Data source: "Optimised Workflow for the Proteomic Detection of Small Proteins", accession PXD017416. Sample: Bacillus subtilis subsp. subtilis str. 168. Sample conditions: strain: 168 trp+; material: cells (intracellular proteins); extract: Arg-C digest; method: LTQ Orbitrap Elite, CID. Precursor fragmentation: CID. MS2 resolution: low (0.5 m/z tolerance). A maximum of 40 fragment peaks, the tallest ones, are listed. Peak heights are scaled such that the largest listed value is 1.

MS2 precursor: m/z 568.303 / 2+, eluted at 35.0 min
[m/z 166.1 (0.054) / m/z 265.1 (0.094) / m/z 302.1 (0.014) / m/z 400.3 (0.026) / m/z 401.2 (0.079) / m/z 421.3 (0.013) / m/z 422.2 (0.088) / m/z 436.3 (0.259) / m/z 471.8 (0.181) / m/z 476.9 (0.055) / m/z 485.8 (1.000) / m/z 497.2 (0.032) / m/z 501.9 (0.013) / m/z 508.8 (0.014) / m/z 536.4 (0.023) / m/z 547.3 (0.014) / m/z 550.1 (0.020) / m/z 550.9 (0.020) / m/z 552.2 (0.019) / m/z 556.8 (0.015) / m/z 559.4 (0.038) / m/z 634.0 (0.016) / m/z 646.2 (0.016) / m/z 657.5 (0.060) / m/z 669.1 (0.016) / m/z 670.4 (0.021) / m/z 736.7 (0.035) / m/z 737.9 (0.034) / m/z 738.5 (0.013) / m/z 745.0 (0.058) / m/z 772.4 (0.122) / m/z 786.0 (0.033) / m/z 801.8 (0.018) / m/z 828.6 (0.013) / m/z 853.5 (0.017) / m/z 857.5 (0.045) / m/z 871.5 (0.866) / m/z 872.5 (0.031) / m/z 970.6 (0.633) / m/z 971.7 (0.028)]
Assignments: y1 +F 166.1, y2 +V 265.1, b4 400.3, b7 +GIS 657.5, b8 +D 772.4, b9 +V 871.5, b9++ 436.3, b10 +V 970.6, b10++ 485.8, b9-H2O 853.5, precursor-H2O++ 559.4, b9 iso1 872.5, b10 iso1 971.7
ID: AAEKGISDVVF
Conf.: confident
Chemical formula: C51H82N12O17; From protein: Large ribosomal subunit protein uL18 (rplR, P46899); Location: 85-95; Taxon: Bacillus subtilis; Neutral mass: 1134.591 Da; Stretches of unproven order: A1-K4, G5-S7